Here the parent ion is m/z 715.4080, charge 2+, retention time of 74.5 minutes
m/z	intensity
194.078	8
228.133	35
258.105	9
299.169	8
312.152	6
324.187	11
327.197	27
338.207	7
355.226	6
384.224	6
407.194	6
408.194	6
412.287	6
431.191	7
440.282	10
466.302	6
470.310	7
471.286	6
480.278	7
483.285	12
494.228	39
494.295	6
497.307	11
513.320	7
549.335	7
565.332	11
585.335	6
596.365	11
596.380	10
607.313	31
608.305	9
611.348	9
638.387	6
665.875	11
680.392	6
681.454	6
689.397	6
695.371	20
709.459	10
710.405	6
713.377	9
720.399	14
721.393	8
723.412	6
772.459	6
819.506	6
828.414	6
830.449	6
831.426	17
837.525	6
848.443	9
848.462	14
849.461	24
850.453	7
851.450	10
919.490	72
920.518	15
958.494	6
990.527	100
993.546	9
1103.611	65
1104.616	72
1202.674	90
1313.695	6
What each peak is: no assignments
Candidate: unknown
Measured neutral mass: 1428.801 Da

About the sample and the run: Origin (species): Homo sapiens. Recorded for this sample: material: esophagogastric junction tissue. Proteins were digested with trypsin. The spectra were recorded on autoflex.